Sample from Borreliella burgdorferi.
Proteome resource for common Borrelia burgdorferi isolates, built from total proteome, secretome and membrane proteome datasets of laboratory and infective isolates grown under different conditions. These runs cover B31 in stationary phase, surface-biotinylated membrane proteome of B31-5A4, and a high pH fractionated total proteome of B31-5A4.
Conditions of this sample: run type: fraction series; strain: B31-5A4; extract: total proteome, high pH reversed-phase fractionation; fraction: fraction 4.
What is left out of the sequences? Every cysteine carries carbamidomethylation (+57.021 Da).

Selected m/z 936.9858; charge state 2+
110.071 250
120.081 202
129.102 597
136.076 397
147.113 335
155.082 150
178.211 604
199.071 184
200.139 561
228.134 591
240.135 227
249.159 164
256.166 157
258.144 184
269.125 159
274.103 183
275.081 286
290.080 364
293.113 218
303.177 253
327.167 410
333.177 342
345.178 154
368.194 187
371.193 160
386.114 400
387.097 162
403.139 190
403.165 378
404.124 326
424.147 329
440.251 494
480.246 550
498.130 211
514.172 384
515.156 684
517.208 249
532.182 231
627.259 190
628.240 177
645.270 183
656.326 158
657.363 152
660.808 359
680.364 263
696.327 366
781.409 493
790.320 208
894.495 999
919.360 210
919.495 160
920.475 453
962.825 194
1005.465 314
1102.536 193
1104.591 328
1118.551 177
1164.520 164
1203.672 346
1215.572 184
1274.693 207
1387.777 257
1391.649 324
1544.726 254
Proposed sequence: unidentified
Precursor neutral mass: 1871.957 Da